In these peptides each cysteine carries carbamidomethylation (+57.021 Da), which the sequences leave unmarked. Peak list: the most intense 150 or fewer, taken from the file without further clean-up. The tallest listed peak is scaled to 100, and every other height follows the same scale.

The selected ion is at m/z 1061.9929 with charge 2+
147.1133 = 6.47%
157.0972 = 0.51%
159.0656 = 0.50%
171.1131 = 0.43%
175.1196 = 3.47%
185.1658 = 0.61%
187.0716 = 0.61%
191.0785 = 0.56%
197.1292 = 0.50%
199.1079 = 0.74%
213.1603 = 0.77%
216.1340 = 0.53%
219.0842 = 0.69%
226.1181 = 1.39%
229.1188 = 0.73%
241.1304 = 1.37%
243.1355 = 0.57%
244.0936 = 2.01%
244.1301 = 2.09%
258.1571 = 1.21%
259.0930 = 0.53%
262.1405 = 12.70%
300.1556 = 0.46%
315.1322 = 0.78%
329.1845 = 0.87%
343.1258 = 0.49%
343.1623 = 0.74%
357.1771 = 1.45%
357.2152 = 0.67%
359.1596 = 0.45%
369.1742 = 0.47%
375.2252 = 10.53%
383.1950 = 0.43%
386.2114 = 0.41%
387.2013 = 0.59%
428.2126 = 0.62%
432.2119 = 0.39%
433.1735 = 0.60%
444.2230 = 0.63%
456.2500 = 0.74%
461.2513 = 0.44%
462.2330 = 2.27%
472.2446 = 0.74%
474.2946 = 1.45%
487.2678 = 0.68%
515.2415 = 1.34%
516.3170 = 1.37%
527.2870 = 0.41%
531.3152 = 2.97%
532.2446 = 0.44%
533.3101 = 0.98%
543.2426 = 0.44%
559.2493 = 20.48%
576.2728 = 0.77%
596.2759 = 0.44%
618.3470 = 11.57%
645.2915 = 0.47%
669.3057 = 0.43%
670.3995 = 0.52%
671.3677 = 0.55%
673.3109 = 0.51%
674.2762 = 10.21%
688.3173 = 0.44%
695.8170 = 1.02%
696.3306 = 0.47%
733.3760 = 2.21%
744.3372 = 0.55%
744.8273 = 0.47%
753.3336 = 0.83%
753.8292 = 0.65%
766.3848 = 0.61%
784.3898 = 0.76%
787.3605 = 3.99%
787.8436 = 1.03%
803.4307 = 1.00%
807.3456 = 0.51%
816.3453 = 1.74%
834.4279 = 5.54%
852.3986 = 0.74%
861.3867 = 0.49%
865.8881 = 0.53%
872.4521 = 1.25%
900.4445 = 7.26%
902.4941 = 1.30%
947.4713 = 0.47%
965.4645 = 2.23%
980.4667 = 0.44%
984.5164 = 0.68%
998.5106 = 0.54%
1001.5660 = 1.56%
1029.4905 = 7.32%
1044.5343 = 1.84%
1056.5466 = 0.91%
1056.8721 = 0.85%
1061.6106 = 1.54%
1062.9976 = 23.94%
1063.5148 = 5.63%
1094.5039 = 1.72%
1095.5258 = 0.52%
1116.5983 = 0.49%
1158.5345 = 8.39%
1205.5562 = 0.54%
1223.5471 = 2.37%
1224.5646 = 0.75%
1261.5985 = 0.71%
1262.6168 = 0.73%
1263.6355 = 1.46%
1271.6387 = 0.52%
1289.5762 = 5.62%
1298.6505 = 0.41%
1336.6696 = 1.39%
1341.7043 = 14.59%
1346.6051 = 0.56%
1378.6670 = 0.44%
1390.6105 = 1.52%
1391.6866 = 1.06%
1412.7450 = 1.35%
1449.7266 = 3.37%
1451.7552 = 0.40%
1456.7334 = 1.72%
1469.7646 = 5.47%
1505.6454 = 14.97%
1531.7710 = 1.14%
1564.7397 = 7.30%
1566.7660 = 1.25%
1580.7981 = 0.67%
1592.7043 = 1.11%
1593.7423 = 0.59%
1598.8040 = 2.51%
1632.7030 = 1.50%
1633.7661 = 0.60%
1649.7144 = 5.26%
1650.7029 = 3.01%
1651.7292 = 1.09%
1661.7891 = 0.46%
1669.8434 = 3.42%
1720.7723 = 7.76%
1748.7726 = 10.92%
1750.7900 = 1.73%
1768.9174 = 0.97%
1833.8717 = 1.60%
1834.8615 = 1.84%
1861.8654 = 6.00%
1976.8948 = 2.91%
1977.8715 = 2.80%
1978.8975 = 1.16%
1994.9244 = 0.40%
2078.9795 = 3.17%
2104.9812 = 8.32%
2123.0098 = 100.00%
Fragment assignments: 147.1133 y1 +K, 262.1405 y2 +D, 375.2252 y3 +I, 474.2946 y4 +V, 531.3152 y5 +G, 618.3470 y6 +S, 733.3760 y7 +D, 834.4279 y8 +T, 965.4645 y9 +M, 1094.5039 y10 +E, 1223.5471 y11 +E, 1449.7266 y13 +LI, 1564.7397 y14 +D, 258.1571 b2 +TR, 387.2013 b3 +E, 444.2230 b4 +G, 559.2493 b5 +N(deam), 674.2762 b6 +D, 787.3605 b7 +L, 900.4445 b8 +I, 1029.4905 b9 +E, 515.2415 b9++, 1158.5345 b10 +E, 1289.5762 b11 +M, 645.2915 b11++, 1390.6105 b12 +T, 695.8170 b12++, 1505.6454 b13 +D, 753.3336 b13++, 1649.7144 b15 +SG, 1748.7726 b16 +V, 1861.8654 b17 +I, 1976.8948 b18 +D, 244.1301 y2-H2O, 357.2152 y3-H2O, 241.1304 b2-NH3, 787.8436 b14-H2O++, 816.3453 b15-H2O++, 865.8881 b16-H2O++, 872.4521 a8, 1720.7723 a16, 1833.8717 a17, 157.0972 int GV, 185.1658 int VI-CO, 187.0716 int EG, 213.1603 int VI, 229.1188 int DL, 243.1355 int IE, 259.0930 int EE, 359.1596 int DSGV, 753.8292 b13++ iso1, 1834.8615 a17 iso1
Call: TREGN(deam)DLIEEMTDSGVIDK [very strong, 98%]
Chemical formula: C86H143N23O37S | Theoretical neutral mass: 2121.9736 Da | Share of listed intensity explained: 46% | Observed mass: 2121.971 Da | Order taken from the database: T1-R2

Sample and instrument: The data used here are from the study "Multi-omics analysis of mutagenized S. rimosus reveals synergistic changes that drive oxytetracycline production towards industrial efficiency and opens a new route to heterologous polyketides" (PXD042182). This sample is of Streptomyces rimosus subsp. rimosus origin. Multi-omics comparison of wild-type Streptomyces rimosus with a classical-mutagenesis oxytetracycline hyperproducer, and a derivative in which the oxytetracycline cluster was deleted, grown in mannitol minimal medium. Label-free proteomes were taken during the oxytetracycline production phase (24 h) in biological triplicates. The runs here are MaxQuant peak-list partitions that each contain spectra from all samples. Experimental condition: material: cells. The sample was digested using trypsin. What were the spectra measured on? Q Exactive HF. The peak lists were processed by MaxQuant, which moves fragments of known charge to their 1+ m/z.